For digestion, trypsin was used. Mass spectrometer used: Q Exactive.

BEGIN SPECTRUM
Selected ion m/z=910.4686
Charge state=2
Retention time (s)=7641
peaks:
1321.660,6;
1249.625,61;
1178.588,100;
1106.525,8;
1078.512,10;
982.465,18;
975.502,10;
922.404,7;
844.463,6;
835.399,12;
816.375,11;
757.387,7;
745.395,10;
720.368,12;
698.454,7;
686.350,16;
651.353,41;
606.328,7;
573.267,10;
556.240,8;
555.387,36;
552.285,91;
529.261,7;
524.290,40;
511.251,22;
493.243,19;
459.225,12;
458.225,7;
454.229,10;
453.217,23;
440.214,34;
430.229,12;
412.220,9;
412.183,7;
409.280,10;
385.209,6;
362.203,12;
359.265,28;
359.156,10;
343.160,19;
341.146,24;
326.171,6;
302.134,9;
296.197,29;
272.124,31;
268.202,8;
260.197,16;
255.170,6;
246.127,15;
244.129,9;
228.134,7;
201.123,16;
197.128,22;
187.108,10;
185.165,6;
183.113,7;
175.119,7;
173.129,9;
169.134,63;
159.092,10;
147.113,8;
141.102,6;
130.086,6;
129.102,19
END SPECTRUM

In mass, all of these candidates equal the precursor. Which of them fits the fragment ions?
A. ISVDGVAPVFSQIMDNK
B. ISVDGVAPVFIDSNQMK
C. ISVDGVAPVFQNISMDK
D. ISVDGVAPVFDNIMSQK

It is D, ISVDGVAPVFDNIMSQK. Number of matched b and y ions: 6 for A, 6 for B, 6 for C and 10 for D.

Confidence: confident
Fragment ions: 1178.588 = y10; 1249.625 = y11; 272.124 = int VDG; 493.243 = y4; 129.102 = y1-H2O; 343.160 = int DNI; 982.465 = y8; 686.350 = int PVFDNI; 201.123 = b2; 835.399 = y7; 459.225 = int PVFD; 720.368 = y6; 362.203 = y3; 359.156 = int SVDG; 454.229 = b5-H2O; 573.267 = int PVFDN; 173.129 = a2; 302.134 = int SVD; 147.113 = y1; 228.134 = int GVA; 183.113 = b2-H2O; 606.328 = y5; 130.086 = y1-NH3